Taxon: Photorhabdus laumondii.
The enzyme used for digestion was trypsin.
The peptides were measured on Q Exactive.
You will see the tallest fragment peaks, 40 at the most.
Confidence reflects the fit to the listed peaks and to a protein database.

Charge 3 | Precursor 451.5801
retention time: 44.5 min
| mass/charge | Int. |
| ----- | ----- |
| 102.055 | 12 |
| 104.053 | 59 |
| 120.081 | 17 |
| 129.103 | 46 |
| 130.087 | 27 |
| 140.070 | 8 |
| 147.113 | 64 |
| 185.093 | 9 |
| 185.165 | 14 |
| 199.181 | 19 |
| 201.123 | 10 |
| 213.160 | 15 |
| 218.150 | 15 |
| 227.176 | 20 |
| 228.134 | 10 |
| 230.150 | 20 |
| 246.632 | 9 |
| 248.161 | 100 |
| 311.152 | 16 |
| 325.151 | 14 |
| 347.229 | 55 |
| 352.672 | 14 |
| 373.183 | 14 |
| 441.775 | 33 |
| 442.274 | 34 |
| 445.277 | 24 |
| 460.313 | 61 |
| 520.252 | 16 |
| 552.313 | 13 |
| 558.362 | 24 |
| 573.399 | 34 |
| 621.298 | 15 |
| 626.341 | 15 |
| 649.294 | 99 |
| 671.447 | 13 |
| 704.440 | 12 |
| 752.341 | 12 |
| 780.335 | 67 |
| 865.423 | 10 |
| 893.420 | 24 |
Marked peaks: 147.113 is y1 | 248.161 is y2 | 347.229 is y3 | 460.313 is y4 | 573.399 is y5 | 704.440 is y6 | 626.341 is y10^2 | 373.183 is b3 | 520.252 is b4 | 649.294 is b5 | 325.151 is b5^2 | 780.335 is b6 | 893.420 is b7 | 129.103 is y1-H2O | 130.087 is y1-NH3 | 230.150 is y2-H2O | 621.298 is a5 | 752.341 is a6 | 865.423 is a7 | 185.165 is int(LV-CO) | 199.181 is int(LL-CO) | 201.123 is int(VT) | 213.160 is int(LV) | 227.176 is int(LL) | 102.055 is imm. E | 104.053 is imm. M | 120.081 is imm. F
What it could be:
* TDRFEMLLVTK, 0.99
Modified residues: none
Chemical formula: C60H101N15O18S
Mass error: +1.1 ppm
Share of listed intensity explained: 80%
Bonds covered: 9 of 10
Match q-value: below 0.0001
Source protein: Pyridoxal kinase PdxY (pdxY, Q7N3W7)
Protein positions: 190-200
Observed mass: 1351.718 Da